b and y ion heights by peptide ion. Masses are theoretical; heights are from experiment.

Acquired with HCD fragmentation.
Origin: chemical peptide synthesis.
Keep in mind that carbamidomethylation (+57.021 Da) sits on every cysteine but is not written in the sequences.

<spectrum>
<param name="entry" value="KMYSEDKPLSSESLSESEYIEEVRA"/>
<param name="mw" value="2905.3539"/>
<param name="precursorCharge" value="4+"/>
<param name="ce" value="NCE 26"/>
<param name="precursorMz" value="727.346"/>
<mzs>246.156 345.224 358.701 423.206 440.232 474.267 561.603 603.310 633.628 633.805 656.307 712.849 716.394 718.358 741.843 754.308 798.385 841.901 879.457 906.422 949.938 1008.500 1014.459 1095.532 1095.991</mzs>
<intensities>0.14 0.19 0.08 0.04 0.11 0.29 0.05 1.00 0.05 0.05 0.03 0.04 0.51 0.21 0.08 0.03 0.18 0.15 0.31 0.26 0.14 0.09 0.67 0.07 0.29</intensities>
<ann>"y_2" "y_3" "y_6++" "b_3" "y_7++" "y_4" "b_15+++" "y_5" "b_17+++" "b_11++" "y_11++" "y_12++" "y_6" "y_19+++" "b_13++" "b_6" "b_14++" "b_15++" "y_7" "b_16++" "b_17++" "y_8" "b_18++" "y_9" "b_19++"</ann>
</spectrum>

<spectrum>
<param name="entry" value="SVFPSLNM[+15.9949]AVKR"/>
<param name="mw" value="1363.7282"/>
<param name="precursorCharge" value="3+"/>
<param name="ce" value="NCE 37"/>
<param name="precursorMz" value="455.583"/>
<mzs>175.119 187.108 303.214 310.681 367.703 402.282 424.245 467.761 473.319 516.287 589.821 620.355 734.398 847.482 934.514</mzs>
<intensities>0.86 1.00 0.27 0.04 0.23 0.24 0.16 0.53 0.50 0.66 0.05 0.25 0.55 0.23 0.59</intensities>
<ann>"y_1" "b_2" "y_2" "y_5++" "y_6++" "y_3" "y_7++" "y_8++" "y_4" "y_9++" "y_10++" "y_5" "y_6" "y_7" "y_8"</ann>
</spectrum>

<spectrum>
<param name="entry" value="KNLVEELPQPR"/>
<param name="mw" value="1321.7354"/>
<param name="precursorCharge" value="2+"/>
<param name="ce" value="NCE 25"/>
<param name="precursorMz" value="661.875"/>
<mzs>175.119 243.145 272.172 356.229 455.298 497.283 584.340 610.367 713.383 739.410 826.467 868.452 967.521 1080.605 1194.648</mzs>
<intensities>0.14 0.12 0.12 0.16 0.22 0.43 0.11 0.16 0.13 0.23 0.23 1.00 0.49 0.24 0.50</intensities>
<ann>"y_1" "b_2" "y_2" "b_3" "b_4" "y_4" "b_5" "y_5" "b_6" "y_6" "b_7" "y_7" "y_8" "y_9" "y_10"</ann>
</spectrum>

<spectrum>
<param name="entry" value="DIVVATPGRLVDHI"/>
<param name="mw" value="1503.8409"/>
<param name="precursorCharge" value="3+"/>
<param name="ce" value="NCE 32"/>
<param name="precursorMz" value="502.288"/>
<mzs>132.102 229.118 269.161 328.187 384.188 427.255 453.761 504.285 539.804 589.338 596.340 638.872 695.414 809.463 906.516 909.515 1007.563 1078.600</mzs>
<intensities>0.29 1.00 0.24 0.30 0.09 0.03 0.71 0.43 0.68 0.81 0.02 0.56 0.03 0.05 0.51 0.11 0.11 0.18</intensities>
<ann>"y_1" "b_2" "y_2" "b_3" "y_3" "b_4" "y_8++" "y_9++" "y_10++" "y_11++" "y_5" "y_12++" "y_13++" "y_7" "y_8" "b_9" "y_9" "y_10"</ann>
</spectrum>

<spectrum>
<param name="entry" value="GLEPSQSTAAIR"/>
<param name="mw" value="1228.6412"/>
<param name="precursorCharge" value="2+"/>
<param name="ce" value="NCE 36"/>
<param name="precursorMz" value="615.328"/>
<mzs>171.113 175.119 288.203 300.155 359.240 430.277 465.754 531.325 618.357 746.416 833.448 930.500 1059.543</mzs>
<intensities>0.28 0.18 0.06 0.03 0.09 0.14 0.22 0.19 0.52 0.26 0.53 1.00 0.06</intensities>
<ann>"b_2" "y_1" "y_2" "b_3" "y_3" "y_4" "y_9++" "y_5" "y_6" "y_7" "y_8" "y_9" "y_10"</ann>
</spectrum>

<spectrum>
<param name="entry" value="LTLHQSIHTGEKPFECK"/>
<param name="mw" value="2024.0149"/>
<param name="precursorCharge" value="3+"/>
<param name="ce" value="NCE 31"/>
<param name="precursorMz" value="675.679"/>
<mzs>147.113 215.139 292.131 307.143 340.657 404.705 436.186 465.282 465.761 516.285 544.796 548.261 583.254 593.341 609.317 616.790 673.365 680.307 716.848 780.877 793.457 795.425 808.402 849.407 859.947 905.949 930.516 937.445 939.962 956.473 994.466 1095.514 1217.627 1232.573 1345.657 1432.689 1560.748</mzs>
<intensities>0.24 0.37 0.02 0.87 0.03 0.03 0.12 0.21 0.21 0.12 0.03 0.26 0.07 0.17 0.08 0.23 0.18 1.00 0.26 0.41 0.17 0.03 0.19 0.75 0.12 0.31 0.08 0.05 0.07 0.09 0.40 0.40 0.03 0.14 0.04 0.08 0.03</intensities>
<ann>"y_1" "b_2" "y_4++" "y_2" "y_5++" "y_6++" "y_3" "b_4" "b_8++" "b_9++" "b_10++" "y_9++" "y_4" "b_5" "b_11++" "y_10++" "b_12++" "y_5" "y_12++" "y_13++" "b_7" "b_14++" "y_6" "y_14++" "b_15++" "y_15++" "b_8" "y_7" "b_16++" "y_16++" "y_8" "y_9" "b_11" "y_10" "y_11" "y_12" "y_13"</ann>
</spectrum>